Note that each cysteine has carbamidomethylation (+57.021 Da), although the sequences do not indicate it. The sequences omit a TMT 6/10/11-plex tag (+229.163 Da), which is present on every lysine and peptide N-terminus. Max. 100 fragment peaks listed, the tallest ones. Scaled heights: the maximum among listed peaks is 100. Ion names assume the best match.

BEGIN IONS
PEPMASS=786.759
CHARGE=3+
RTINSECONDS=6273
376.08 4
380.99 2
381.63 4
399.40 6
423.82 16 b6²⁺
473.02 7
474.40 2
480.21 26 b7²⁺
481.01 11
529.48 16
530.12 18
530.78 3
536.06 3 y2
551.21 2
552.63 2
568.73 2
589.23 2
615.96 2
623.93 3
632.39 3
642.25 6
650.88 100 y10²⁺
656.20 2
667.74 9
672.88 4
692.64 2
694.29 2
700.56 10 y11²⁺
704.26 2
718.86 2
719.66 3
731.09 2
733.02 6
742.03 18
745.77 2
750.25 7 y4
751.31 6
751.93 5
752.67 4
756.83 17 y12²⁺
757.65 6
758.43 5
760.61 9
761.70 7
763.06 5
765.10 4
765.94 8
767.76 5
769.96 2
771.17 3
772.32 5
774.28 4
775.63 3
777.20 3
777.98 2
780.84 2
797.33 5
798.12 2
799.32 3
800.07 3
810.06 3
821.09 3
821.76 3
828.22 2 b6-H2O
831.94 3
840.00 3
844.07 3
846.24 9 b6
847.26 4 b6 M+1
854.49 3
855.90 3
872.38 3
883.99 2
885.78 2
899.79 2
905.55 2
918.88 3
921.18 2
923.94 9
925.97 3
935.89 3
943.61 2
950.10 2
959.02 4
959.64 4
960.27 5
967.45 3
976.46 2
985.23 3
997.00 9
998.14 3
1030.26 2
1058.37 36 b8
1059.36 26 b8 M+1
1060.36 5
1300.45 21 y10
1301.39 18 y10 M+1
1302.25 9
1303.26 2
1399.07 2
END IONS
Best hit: SSEEALIVPPDAVAVDCK, 0.99
Molecular formula: C97[13C]8H174N22[15N]2O34S | Monoisotopic mass: 2357.2554 Da | Cleavages seen: 5 of 17 | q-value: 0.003 | Protein match: Integral membrane protein 2B (Itm2b, O89051) | Taxon: Mus musculus | Neutral mass: 2357.255 Da | Stretches of unproven order: S1-L6, P9-A14, V15-D16, C17-K18

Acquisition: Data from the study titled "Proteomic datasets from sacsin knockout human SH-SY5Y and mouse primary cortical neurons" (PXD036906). Organism of origin: Mus musculus. Enzyme: trypsin. Acquired with CID fragmentation. Fragment masses are of low resolution, good to about 0.5 m/z.